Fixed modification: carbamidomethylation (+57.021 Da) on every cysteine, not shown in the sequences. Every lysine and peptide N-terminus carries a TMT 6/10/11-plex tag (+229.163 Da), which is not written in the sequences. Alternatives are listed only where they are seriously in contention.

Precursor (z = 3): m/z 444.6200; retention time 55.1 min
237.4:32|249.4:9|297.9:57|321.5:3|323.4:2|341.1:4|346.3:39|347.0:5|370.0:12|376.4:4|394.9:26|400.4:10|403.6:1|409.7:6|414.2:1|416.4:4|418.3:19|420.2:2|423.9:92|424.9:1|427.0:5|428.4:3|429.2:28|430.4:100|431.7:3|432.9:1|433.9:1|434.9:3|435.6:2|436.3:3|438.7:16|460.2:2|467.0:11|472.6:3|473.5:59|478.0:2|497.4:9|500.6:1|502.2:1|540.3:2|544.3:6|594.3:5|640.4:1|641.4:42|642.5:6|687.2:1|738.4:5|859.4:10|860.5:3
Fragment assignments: {"y2²⁺": 237.4, "b3²⁺": 249.4, "b4²⁺": 297.9, "y4²⁺": 321.5, "b5²⁺": 346.3, "y5²⁺": 370.0, "y1": 376.4, "b6²⁺": 394.9, "b2": 400.4, "y6²⁺": 418.3, "b7²⁺": 430.4, "precursor-H2O³⁺": 438.7, "y7²⁺": 467.0, "y2": 473.5, "b3": 497.4, "y3": 544.3, "b4": 594.3, "y4": 641.4, "y4 13C": 642.5, "y5": 738.4, "b7": 859.4, "b7 13C": 860.5}
Sequence: VAPPPPAPK
Certainty: 99%
Not ruled out: none found
Chemical formula: C58[13C]8H108N12[15N]2O14
Calculated monoisotopic mass: 1330.8379 Da
Precursor error: +0.2 ppm
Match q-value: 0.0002
Protein match: Arf-GAP with GTPase, ANK repeat and PH domain-containing protein 2 (Agap2, Q3UHD9)
Residues: 180-188
Species: Mus musculus
Order not shown by the fragments: V1-A2

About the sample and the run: The sample material stems from Mus musculus. Proteins were proteolysed with trypsin. Fragment ions were generated by CID. Low-resolution MS/MS; allow 0.5 m/z on fragment masses.